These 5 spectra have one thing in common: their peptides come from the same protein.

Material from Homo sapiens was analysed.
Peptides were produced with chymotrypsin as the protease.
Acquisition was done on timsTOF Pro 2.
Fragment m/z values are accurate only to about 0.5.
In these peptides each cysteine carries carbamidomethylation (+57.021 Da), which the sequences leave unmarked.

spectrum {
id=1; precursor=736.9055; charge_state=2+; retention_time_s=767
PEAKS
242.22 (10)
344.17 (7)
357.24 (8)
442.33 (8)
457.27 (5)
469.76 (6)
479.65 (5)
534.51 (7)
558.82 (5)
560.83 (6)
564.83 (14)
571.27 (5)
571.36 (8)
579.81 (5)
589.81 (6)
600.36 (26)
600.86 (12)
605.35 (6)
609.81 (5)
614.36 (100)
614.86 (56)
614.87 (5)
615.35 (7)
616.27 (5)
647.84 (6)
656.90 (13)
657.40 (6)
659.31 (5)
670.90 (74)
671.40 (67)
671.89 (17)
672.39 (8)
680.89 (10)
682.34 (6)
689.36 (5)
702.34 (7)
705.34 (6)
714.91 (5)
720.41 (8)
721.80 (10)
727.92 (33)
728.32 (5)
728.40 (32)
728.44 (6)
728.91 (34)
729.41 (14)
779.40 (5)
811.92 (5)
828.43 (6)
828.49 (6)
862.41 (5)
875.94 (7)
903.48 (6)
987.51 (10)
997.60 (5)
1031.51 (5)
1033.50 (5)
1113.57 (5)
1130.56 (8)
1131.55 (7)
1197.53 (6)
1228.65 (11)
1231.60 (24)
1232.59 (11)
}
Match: IKTVETRDGQVIN
Estimated probability: 99%
Peak identities:
242.22	b2
442.33	b4
564.83	b10^2+
571.36	b5
614.36	b11^2+
670.90	b12^2+
727.92	p-H2O^2+
828.49	b7
1031.51	y9
1113.57	y10-NH3
1130.56	y10
1131.55	y10 M+1
1231.60	y11
1232.59	y11 M+1

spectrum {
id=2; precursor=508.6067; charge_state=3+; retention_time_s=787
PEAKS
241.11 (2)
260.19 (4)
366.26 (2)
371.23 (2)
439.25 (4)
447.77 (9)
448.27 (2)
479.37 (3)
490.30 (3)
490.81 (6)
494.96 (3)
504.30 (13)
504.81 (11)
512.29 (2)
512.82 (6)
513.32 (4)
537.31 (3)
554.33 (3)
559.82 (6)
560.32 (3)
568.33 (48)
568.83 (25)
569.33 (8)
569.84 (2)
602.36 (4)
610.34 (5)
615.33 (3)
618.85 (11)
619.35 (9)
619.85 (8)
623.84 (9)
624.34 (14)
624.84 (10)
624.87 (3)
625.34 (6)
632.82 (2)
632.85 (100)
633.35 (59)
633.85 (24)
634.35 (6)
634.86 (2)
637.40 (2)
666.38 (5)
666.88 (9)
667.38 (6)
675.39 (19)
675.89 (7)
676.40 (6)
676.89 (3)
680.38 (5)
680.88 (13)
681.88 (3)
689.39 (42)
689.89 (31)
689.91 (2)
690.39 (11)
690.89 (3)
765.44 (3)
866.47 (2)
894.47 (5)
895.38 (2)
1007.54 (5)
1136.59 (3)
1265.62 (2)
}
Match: KKLHEEEIQELQ
Estimated probability: 99%
Peak identities:
260.19	y2
447.77	b7^2+
490.30	b4-NH3
504.30	b8^2+
568.33	b9^2+
619.35	b5-NH3
623.84	b10-H2O^2+
632.85	b10^2+
689.39	b11^2+
765.44	b6
894.47	b7
895.38	b7 M+1
1007.54	b8

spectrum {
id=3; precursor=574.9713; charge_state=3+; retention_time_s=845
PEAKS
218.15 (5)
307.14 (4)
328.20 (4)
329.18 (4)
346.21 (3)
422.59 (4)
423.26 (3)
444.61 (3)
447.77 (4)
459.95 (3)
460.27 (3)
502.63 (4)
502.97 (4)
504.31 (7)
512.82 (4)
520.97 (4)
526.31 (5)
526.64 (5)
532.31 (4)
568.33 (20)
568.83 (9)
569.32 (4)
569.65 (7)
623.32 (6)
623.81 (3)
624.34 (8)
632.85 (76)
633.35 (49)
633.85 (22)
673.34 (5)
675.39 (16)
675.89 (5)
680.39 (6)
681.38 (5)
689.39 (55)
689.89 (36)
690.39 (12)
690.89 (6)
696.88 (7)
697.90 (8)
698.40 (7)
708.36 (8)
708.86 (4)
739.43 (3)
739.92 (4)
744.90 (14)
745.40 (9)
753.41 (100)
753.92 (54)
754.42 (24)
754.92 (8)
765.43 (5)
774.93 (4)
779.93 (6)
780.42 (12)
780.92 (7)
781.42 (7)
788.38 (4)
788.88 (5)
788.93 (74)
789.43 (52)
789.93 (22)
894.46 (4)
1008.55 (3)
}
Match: KKLHEEEIQELQAQ
Estimated probability: 99%
Peak identities:
218.15	y2
328.20	y3-H2O
346.21	y3
447.77	b7^2+
504.31	b8^2+
568.33	b9^2+
632.85	b10^2+
689.39	b11^2+
698.40	y6-H2O
753.41	b12^2+
765.43	b6
788.93	b13^2+
894.46	b7

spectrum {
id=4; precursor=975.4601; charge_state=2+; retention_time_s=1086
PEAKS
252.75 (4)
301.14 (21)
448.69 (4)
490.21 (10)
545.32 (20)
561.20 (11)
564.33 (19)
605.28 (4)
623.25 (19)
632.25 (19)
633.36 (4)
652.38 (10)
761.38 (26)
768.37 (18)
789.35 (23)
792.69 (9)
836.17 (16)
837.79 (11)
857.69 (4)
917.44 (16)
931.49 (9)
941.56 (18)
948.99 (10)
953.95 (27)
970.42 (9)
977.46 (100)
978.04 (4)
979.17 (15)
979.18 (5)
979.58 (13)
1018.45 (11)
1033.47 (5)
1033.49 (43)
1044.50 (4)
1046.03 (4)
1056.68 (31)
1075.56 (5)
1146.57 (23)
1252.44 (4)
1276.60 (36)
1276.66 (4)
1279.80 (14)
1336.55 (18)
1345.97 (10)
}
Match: TCEVDALKGTNESLERQ
Estimated probability: 99%
Peak identities:
490.21	b4
545.32	y4
605.28	b5
632.25	y5
633.36	y5 M+1
761.38	y6
789.35	b7
836.17	y15-H2O^2+
917.44	b8
1033.49	y9
1075.56	b10

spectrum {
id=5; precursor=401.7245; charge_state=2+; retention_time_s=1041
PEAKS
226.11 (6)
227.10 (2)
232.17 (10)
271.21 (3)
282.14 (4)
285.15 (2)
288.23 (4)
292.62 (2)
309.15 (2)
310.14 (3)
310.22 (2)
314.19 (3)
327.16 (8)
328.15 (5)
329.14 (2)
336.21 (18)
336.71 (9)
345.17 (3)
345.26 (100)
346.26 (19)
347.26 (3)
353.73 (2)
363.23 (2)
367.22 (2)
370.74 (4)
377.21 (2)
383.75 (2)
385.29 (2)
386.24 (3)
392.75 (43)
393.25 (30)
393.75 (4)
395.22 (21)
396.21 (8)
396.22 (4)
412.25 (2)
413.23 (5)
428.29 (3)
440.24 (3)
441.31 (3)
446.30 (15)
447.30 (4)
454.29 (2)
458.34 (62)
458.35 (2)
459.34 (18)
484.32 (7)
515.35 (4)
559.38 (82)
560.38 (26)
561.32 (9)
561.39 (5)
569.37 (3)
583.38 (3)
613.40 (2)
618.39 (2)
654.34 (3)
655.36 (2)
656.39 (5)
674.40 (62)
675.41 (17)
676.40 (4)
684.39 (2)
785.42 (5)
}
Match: QDTIGRL
Estimated probability: 98%
Peak identities:
226.11	b2-H2O
288.23	y2
327.16	b3-H2O
336.21	b6^2+
345.26	y3
392.75	p-H2O^2+
440.24	b4-H2O
458.34	y4
515.35	b5
559.38	y5
560.38	y5 M+1
654.34	b6-NH3
656.39	y6-H2O
674.40	y6
675.41	y6 M+1

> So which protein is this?
Vimentin (VIM, P08670).

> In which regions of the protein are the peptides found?
KKLHEEEIQELQ (235-246), KKLHEEEIQELQAQ (235-248), TCEVDALKGTNESLERQ (327-343), QDTIGRL (359-365), IKTVETRDGQVIN (444-456).

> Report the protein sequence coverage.
Coverage by residue: 51 of 466 (11%).